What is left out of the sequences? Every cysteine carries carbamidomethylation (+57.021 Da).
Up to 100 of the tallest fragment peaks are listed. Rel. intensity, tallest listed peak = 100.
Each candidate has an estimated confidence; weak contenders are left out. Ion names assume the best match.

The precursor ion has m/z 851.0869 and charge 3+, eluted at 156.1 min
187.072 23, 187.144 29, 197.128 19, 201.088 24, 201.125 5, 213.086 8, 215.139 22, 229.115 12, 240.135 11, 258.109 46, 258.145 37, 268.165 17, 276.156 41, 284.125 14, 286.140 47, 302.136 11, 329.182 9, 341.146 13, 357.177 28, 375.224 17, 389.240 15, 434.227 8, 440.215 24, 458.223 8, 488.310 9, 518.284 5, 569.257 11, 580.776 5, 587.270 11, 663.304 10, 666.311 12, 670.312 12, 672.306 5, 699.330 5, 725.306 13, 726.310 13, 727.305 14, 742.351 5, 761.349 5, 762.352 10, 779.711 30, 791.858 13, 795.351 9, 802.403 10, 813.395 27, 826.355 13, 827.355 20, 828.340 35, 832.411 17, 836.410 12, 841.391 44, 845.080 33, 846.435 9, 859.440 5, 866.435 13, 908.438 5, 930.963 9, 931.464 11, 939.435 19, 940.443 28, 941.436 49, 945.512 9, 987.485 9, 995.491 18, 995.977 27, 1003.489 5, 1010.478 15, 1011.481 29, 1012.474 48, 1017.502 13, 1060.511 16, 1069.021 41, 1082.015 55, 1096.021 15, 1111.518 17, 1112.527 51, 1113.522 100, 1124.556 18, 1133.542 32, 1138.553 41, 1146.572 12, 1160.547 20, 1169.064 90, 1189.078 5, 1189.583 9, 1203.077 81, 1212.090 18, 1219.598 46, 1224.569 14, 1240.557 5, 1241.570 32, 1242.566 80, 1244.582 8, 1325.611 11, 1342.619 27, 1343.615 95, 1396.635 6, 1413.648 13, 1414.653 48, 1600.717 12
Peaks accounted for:
m/z 276.156: y2 +EK
m/z 389.240: y3 +L
m/z 518.284: y4 +E
m/z 866.435: y14++
m/z 930.963: y15++ +E
m/z 995.491: y16++ +E
m/z 1069.021: y17++ +F
m/z 1133.542: y18++ +E
m/z 1169.064: y19++ +A
m/z 779.711: y19+++
m/z 1219.598: y20++ +T
m/z 813.395: y20+++
m/z 215.139: b2 +LT
m/z 1017.502: b17++
m/z 1082.015: b18++ +E
m/z 1138.553: b19++ +L
m/z 1203.077: b20++ +E
m/z 258.145: y2-H2O
m/z 1060.511: y17-NH3++
m/z 1160.547: y19-NH3++
m/z 197.128: b2-H2O
m/z 268.165: b3-H2O
m/z 187.144: a2
m/z 845.080: parent-H2O+++
m/z 284.125: TAE-H2O internal
m/z 302.136: TAE internal
m/z 931.464: y15++ isotope
Peptide: LTAEFEEAQRTACRIQEELEK
Conf.: 99%
Other possibilities: none
Modifications: only the fixed ones
Precursor error: +0.2 ppm
Explained intensity: 35%
Bonds covered: 11 of 20
Species: Mus musculus
Measured neutral mass: 2550.239 Da

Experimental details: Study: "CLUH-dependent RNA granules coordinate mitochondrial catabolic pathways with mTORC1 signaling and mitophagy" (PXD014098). The biological source of the sample is Mus musculus. Digestion enzyme: trypsin. Spectra were recorded on Q Exactive using HCD fragmentation.